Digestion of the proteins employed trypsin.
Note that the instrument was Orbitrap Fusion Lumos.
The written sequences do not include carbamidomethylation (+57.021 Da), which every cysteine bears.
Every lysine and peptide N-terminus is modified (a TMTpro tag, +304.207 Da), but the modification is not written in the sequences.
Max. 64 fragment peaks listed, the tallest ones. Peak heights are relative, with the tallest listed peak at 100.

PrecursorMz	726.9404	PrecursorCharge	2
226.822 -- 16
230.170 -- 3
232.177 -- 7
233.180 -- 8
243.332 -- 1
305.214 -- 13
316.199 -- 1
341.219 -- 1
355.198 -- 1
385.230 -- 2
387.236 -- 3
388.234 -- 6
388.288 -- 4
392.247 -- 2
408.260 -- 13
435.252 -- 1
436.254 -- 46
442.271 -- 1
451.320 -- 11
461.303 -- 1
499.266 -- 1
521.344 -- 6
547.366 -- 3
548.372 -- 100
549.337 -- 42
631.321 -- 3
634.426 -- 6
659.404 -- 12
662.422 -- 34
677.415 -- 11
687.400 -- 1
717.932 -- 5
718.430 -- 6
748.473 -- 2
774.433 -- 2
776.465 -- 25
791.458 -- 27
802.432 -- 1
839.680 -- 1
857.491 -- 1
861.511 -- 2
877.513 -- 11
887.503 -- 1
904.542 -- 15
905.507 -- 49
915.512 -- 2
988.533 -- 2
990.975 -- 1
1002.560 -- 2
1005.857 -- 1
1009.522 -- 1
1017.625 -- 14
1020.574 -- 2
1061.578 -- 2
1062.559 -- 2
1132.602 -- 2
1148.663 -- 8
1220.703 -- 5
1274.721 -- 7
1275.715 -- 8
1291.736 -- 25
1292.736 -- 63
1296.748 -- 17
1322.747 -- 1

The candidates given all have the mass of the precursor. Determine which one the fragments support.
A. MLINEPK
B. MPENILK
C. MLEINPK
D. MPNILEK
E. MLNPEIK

A, peptide MLINEPK. The b and y ion matches total 12 for A, 4 for B, 10 for C, 4 for D and 6 for E.

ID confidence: confident, 99%
Marked peaks: y2 at 548.37 | b5 at 905.51 | b1 at 436.25 | b2 at 549.34 | b3 at 662.42 | y4 at 791.46 | b4 at 776.47 | y5 at 904.54 | y6 at 1017.63 | a1 at 408.26 | cleaved tag at 305.21 | y3-H2O at 659.40 | a5 at 877.51 | y1 at 451.32 | y3 at 677.42 | a3 at 634.43 | a2 at 521.34 | parent-NH3 2+ at 718.43 | parent-H2O 2+ at 717.93 | y4-NH3 at 774.43 | a4 at 748.47 | b6 at 1002.56 | int(LIN) at 341.22 | b5-H2O at 887.50